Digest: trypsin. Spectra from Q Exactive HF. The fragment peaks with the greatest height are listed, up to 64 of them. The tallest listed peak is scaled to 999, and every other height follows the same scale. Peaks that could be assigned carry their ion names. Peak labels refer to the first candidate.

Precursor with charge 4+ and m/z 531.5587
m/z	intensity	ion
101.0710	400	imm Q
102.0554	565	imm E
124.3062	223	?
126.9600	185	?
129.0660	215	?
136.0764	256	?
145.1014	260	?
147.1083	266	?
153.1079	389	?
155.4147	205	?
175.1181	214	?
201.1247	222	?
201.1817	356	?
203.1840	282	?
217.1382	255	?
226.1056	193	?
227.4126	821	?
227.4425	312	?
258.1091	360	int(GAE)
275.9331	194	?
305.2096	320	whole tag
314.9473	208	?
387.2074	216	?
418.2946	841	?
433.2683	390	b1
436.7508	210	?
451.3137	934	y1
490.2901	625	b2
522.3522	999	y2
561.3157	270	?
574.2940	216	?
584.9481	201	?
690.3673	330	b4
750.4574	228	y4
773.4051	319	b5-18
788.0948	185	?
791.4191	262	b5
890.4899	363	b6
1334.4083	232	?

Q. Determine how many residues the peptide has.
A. 14 residues.

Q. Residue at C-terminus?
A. K = lysine.

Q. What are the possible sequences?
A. (itraq8)-QGAETVQELLEVAK(itraq8) 0.99

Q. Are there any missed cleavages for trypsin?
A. Zero.

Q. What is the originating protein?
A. Ectonucleoside triphosphate diphosphohydrolase 5 (ENTPD5, A0A452G9I2), residues 99 to 112.

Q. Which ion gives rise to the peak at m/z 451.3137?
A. What appears at m/z 451.3137 is y1, namely the last residue (K), charge 1+.